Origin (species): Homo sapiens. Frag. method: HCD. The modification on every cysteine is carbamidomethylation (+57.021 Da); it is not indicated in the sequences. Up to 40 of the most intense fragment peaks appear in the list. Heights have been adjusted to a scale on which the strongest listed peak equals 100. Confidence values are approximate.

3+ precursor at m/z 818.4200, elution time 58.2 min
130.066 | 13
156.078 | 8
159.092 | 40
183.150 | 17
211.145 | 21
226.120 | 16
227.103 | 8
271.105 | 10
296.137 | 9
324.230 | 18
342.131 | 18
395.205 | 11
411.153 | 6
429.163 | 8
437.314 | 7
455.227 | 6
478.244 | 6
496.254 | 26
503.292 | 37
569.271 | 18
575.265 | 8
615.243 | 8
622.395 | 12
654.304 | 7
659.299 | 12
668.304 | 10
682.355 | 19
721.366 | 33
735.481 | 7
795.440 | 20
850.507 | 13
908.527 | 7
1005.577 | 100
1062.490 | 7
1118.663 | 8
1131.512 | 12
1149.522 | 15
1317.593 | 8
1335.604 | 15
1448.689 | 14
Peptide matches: {"ASHVTPQPEDSWIPLLINAIDH": "99%"}
Modifications: none
Formula: C111H169N29O34
Matched intensity: 93%
Bond coverage: 15 of 21
Protein match: Cyclin-D1-binding protein 1 (CCNDBP1, O95273)
Protein positions: 324-345
Taxon: Homo sapiens
Precursor neutral mass: 2452.238 Da
Fragment ions:
y1 156.078
Imm-W 159.092
internal-IP-CO 183.150
internal-IP 211.145
internal-PQ 226.120
internal-PE 227.103
y2 271.105
b3 296.137
internal-IPL 324.230
internal-PED 342.131
b4 395.205
internal-PEDS 429.163
internal-IPLL 437.314
y4 455.227
b5-H2O 478.244
b5 496.254
y9++ 503.292
y5 569.271
b11++ 575.265
internal-PEDSW 615.243
internal-PLLINA 622.395
b12-H2O++ 659.299
b12++ 668.304
y6 682.355
b7 721.366
y7 795.440
y8 908.527
y9 1005.577
b10 1062.490
y10 1118.663
b11-H2O 1131.512
b11 1149.522
b12-H2O 1317.593
b12 1335.604
b13 1448.689